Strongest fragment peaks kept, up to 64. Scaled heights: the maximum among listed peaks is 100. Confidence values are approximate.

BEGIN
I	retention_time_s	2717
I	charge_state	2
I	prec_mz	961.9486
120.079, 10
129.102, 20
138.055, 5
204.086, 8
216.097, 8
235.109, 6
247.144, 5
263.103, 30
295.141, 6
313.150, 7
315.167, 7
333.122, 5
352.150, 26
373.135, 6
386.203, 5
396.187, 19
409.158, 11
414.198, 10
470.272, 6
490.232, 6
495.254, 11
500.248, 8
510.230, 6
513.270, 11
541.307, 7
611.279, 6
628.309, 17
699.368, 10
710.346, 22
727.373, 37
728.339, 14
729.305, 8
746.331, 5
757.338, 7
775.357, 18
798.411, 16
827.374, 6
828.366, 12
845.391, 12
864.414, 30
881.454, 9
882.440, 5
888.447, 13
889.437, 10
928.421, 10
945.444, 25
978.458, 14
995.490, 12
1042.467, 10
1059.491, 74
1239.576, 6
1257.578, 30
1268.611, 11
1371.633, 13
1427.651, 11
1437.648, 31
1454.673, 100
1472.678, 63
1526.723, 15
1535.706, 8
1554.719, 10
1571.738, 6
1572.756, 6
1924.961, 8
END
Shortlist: {"DAAKNQVAM(ox)NPTNTVFDA": "very strong, 99%"}
Modifications: oxidation on M9
Chemical formula: C80H127N23O30S
Mass error: -0.7 ppm
Backbone bonds with an ion: 11 of 17
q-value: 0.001
Residues the ladder does not order: D1-K4, P11-T12, F16-A18
Explained peaks:
  352.15 y3+
  864.41 y8+
  978.46 y9+
  386.20 b4+
  500.25 b5+
  628.31 b6+
  727.37 b7+
  798.41 b8+
  945.44 b9+
  1059.49 b10+
  1257.58 b12+
  1371.63 b13+
  1472.68 b14+
  1571.74 b15+
  611.28 b6-NH3+
  710.35 b7-NH3+
  928.42 b9-NH3+
  995.49 b10-CH4SO+
  1042.47 b10-NH3+
  1239.58 b12-H2O+
  1454.67 b14-H2O+
  728.34 b14-NH3++
  1554.72 b15-NH3+
  216.10 TN internal
  235.11 FD-CO internal
  247.14 VF internal
  263.10 FD internal
  295.14 NPT-H2O internal
  313.15 NPT internal
  315.17 NTV internal
  333.12 AM(ox)N internal
  414.20 PTNT internal
  470.27 KNQV internal
  513.27 PTNTV internal
  120.08 F immonium

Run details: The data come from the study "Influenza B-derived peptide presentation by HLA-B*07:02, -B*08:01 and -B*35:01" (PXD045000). Sample: Homo sapiens. The sample: strain: C1R.B*07:02; material: B-lymphoblastoid cells; genotype: transfected with HLA-B*07:02; treatment: uninfected; extract: HLA class I peptides immunopurified with W6/32 antibody; fraction: pool 7. Digestion protocol: none (no protease). Note that the instrument was Q Exactive.